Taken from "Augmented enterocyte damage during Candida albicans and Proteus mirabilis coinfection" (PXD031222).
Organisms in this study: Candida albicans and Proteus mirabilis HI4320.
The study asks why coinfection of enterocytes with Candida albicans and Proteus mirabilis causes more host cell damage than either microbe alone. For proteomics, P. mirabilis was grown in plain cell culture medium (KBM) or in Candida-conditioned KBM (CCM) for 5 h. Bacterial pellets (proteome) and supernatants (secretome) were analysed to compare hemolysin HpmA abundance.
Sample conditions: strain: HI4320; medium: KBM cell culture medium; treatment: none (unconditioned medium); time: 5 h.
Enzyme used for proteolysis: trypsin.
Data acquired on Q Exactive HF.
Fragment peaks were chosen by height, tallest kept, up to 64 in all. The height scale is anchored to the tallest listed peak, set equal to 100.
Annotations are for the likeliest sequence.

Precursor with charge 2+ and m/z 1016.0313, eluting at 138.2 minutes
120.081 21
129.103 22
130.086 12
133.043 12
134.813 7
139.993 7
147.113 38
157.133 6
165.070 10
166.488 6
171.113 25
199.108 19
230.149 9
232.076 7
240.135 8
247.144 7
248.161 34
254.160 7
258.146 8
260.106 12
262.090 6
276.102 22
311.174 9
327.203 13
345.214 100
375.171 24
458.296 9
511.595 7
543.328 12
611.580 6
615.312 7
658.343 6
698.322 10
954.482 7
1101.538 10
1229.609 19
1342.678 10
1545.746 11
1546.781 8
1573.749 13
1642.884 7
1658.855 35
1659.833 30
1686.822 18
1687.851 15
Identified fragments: immonium F at 120.081 | y1-H2O at 129.103 | y1-NH3 at 130.086 | immonium C(cam) at 133.043 | y1 at 147.113 | int(GL) at 171.113 | int(PT) at 199.108 | y2-H2O at 230.149 | int(C[Carbamidomethyl]A) at 232.076 | y2 at 248.161 | b2 at 254.160 | y3-H2O at 327.203 | y3 at 345.214 | y4 at 458.296 | b13^2 at 615.312 | b10 at 954.482 | b11 at 1101.538 | b13 at 1229.609 | b14 at 1342.678 | b16 at 1573.749 | a17 at 1658.855 | b17 at 1686.822
Top candidate: RPEVMGGLGGFGALC[Carbamidomethyl]AIPTK - fairly confident
Modified residues: carbamidomethylation on C15
Elemental formula: C89H147N25O25S2
Monoisotopic mass: 2030.0441 Da
Mass error: +1.9 ppm
Intensity explained: 65%
Backbone bonds with an ion: 9 of 19
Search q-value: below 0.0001
Protein: Phosphoribosylformylglycinamidine cyclo-ligase (purM, B4EY89)
Measured neutral mass: 2030.048 Da